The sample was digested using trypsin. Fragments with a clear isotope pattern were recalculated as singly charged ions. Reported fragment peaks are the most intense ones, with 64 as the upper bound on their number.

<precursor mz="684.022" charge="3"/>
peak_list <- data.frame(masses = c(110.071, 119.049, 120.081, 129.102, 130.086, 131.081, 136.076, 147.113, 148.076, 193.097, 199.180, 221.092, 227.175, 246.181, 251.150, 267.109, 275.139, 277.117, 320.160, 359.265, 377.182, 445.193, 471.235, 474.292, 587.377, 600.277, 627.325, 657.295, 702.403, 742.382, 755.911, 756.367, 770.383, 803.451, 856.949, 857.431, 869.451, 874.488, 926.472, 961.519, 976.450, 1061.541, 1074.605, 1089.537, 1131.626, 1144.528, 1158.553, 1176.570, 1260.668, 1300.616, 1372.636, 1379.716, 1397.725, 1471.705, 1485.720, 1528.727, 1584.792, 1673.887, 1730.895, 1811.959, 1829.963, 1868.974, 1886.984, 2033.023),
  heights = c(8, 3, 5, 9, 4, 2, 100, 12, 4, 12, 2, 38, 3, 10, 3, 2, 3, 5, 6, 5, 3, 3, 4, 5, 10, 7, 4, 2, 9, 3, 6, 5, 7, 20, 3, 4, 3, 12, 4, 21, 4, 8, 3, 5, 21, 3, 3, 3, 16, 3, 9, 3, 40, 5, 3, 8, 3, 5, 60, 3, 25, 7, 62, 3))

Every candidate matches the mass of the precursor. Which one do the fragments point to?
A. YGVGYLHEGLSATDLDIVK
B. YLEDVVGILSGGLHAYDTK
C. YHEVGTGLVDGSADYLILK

Answer: A
Looking at matched b and y ions, we get 24 for A, 2 for B and 3 for C.

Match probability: 99%
Peaks accounted for:
136.076 imm Y
1886.984 y18
1730.895 y16
1397.725 y13
221.092 b2
1829.963 y17
961.519 y9
1131.626 y11
803.451 y7
1260.668 y12
874.488 y8
193.097 a2
147.113 y1
246.181 y2
587.377 y5
702.403 y6
129.102 y1-H2O
110.071 imm H
1061.541 a10
1868.974 y18-H2O
320.160 b3
755.911 y14 2+
359.265 y3
1673.887 y15
1089.537 b10
474.292 y4
130.086 y1-NH3
976.450 b9
471.235 internal GYLH
857.431 y16-NH3 2+
856.949 y16-H2O 2+
1158.553 b11-H2O
1074.605 y10
445.193 internal TDLD
1811.959 y17-H2O
251.150 internal LH
1379.716 y13-H2O
1176.570 b11
377.182 b4
267.109 internal HE